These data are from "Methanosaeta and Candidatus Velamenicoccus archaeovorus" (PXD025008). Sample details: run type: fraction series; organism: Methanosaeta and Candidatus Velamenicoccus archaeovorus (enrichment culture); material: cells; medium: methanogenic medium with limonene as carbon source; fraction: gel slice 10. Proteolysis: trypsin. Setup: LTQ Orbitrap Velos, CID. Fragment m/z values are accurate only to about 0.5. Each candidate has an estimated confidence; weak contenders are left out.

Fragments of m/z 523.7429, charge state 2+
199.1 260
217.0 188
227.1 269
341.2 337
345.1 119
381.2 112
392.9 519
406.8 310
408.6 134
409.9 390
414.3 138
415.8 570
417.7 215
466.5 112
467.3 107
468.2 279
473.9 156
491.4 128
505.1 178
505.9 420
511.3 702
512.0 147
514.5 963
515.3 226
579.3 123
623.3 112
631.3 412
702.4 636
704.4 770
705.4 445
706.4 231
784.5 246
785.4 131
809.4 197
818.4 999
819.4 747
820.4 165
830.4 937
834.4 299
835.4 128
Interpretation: SEQAYSSFK
Confidence in the match: 0.99
Modified residues: none
Calculated monoisotopic mass: 1045.4716 Da
Precursor mass error: -0.4 ppm
Backbone bonds with an ion: 5 of 8
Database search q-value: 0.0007
Stretches of unproven order: S1-E2, S7-K9
Annotated peaks: b2-H2O at 199.1, b2 at 217.0, b3 at 345.1, y3 at 381.2, y7(2+) at 415.8, y4 at 468.2, precursor-H2O(2+) at 514.5, b5 at 579.3, y5 at 631.3, y6 at 702.4, y7 at 830.4